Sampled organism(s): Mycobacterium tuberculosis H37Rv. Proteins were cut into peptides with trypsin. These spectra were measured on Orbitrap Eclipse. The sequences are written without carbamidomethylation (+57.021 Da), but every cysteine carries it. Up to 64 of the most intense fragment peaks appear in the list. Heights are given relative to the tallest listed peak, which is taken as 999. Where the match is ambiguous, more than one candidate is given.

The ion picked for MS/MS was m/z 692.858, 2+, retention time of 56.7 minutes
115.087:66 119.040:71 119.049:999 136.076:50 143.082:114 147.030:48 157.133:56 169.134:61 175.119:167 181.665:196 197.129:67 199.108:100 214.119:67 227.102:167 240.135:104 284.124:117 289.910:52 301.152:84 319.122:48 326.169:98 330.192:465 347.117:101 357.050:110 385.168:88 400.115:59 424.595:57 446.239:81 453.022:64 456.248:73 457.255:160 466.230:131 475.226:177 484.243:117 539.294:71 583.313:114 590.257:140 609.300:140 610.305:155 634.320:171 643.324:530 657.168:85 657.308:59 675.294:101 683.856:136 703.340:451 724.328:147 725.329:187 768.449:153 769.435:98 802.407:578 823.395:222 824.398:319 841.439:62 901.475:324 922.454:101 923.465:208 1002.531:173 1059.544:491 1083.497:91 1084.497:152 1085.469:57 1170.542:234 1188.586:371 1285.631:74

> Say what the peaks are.
169.134  a2
175.119  y1
197.129  b2
199.108  internal PE-CO
227.102  internal PE
284.124  internal PEG
326.169  b3
456.248  a5
466.230  b5-H2O
475.226  y4
484.243  b5
583.313  b6
590.257  y5
634.320  y12-H2O^2+
643.324  y12^2+
683.856  prec-H2O^2+
703.340  y6
802.407  y7
901.475  y8
1002.531  y9
1059.544  y10
1188.586  y11
1285.631  y12

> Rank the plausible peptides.
1) VPEGTVVLDENGR | 99%
Probable second peptide in the scan: AAASCVVDYGVDR (2+, m/z 691.82): b2 143.082, b3 214.119, b4 301.152, y4 446.239, y5 609.300, y6 724.328, y7 823.395